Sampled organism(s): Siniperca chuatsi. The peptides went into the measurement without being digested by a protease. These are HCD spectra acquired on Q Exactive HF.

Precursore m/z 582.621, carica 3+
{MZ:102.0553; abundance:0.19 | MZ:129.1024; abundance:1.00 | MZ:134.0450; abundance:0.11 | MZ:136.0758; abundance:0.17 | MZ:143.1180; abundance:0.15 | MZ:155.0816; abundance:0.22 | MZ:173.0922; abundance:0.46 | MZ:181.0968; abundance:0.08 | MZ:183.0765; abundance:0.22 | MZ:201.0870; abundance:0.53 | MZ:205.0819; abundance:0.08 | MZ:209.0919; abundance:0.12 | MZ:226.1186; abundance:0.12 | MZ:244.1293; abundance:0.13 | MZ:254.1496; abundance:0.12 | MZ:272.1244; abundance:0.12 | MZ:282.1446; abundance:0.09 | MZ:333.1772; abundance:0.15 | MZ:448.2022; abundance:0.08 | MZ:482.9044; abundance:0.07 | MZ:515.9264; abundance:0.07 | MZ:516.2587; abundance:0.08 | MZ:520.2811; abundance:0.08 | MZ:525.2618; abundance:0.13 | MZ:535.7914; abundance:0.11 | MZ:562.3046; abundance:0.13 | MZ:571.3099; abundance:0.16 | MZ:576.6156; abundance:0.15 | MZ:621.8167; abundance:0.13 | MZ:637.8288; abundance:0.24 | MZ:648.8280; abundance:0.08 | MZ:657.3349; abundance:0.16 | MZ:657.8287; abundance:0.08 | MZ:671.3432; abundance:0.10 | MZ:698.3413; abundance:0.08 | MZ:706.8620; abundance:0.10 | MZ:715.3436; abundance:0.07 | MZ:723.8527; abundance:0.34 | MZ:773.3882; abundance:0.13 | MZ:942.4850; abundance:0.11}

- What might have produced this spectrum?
    EAVGDWRKNIEDKAD (prob. 99%)

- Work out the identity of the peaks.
  134.0450,y1
205.0819,y2
333.1772,y3
448.2022,y4
637.8288,y10^2
723.8527,y12^2
482.9044,y12^3
773.3882,y13^2
515.9264,y13^3
201.0870,b2
942.4850,b8
715.3436,y12-NH3^2
183.0765,b2-H2O
282.1446,b3-H2O
698.3413,b12-H2O^2
102.0553,a1
173.0922,a2
576.6156,precursor-H2O^3
244.1293,internal DK
272.1244,internal VGD
516.2587,y13^3 isotope